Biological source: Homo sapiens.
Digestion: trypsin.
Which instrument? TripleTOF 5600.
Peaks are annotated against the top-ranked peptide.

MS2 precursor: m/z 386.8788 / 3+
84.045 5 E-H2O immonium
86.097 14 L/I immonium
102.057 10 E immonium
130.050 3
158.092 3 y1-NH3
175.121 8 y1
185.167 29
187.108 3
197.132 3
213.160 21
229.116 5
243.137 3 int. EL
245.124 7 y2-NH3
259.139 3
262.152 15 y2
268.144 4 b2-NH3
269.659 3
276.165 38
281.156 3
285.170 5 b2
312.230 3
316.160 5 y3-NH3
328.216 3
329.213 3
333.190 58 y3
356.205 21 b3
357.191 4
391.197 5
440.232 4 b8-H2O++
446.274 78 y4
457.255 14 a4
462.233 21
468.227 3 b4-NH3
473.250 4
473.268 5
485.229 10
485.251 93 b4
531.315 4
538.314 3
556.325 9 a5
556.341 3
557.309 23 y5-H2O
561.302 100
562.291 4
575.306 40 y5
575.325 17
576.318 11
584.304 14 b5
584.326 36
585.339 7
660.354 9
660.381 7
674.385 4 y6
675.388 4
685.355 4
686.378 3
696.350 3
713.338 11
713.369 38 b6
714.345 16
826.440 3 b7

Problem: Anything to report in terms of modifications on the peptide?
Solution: No, none.

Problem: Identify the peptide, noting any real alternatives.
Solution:
#1 RQAEVELASR - very strong

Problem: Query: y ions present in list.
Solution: y1, y2, y3, y4, y5 and y6.

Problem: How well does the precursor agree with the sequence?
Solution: Expected m/z 386.8790; deviation -0.6 ppm.

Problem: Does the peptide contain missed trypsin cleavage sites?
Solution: 1 skipped, after R1.